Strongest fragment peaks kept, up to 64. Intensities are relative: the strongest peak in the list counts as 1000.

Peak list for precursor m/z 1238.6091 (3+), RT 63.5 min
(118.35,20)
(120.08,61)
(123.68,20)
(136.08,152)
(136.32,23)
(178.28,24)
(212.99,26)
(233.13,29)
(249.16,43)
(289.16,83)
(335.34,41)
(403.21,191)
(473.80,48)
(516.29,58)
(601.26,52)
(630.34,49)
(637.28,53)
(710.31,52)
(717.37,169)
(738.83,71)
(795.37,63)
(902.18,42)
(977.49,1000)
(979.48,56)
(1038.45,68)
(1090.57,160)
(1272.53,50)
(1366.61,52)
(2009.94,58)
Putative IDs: {"NPYSFQSDVYAFGIVLYELMTGQLPYSNINNR": 0.90}
Elemental formula: C170H249N41O51S | Mass error: +4.9 ppm | Species: Homo sapiens | Neutral mass: 3712.805 Da | Order not fixed by the main ion series: N1-V9, Y10-Q23, P25-Y26, N31-R32
Assignments:
120.08  imm F
136.08  imm Y
289.16  y2
403.21  y3
516.29  y4
630.34  y5
710.31  internal PYSFQS
717.37  y6
977.49  y8
1038.45  b9
1090.57  y9

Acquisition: This one is from Homo sapiens. Proteins were proteolysed with trypsin. The experiment used HCD for fragmentation.